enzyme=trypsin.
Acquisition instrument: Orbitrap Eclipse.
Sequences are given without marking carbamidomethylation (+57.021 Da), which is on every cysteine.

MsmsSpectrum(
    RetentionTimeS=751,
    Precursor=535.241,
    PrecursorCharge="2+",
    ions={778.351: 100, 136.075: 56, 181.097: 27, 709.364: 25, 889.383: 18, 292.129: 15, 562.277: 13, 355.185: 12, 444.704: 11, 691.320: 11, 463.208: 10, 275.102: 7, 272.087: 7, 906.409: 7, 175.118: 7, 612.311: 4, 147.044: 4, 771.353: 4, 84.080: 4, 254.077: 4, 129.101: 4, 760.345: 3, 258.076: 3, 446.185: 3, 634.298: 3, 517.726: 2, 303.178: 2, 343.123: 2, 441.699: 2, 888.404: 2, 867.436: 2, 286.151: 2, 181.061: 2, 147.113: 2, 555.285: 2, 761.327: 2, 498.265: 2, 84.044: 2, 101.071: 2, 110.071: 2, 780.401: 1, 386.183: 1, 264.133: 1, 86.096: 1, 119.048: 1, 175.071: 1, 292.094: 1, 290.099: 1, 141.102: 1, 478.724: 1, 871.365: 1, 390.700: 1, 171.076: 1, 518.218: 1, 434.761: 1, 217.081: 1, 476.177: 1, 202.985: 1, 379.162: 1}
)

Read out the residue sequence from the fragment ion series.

With m/z 535.241 and charge 2+, the precursor has a neutral mass of 1068.467 Da.

y series | from C-terminus | start H2O + H+ (19.018):
y1 175.118: +156.100 = R
y2 303.178: +128.060 = Q
y3 463.208: +160.030 = C(+57.02)
y4 562.277: +99.069 = V
y5 691.320: +129.043 = E
y6 778.351: +87.031 = S
y7 906.409: +128.058 = Q
Taking the last y ion from MH+ leaves 163.07 = Y

Reading the b ions from the N-terminus, with a proton (1.007) as the start:
b2 292.129: +291.122 = possibly Q + Y
b3 379.162: +87.033 = S

The peptide matched here is YQSEVCQR; its mass is calculated as 1068.466 Da.

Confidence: firm
Peak labels: y1 175.118 | y2 303.178 | y3 463.208 | y4 562.277 | y5 691.320 | y6 778.351 | y7 906.409 | b2 292.129 | b3 379.162 | y2-NH3 286.151 | y3-NH3 446.185 | y6-H2O 760.345 | y6-NH3 761.327 | y7-H2O 888.404 | y7-NH3 889.383 | y7-H2O²⁺ 444.704 | b2-NH3 275.102 | a2 264.133 | internal SE 217.081 | immonium E-H2O 84.044 | immonium Q 101.071 | immonium Y 136.075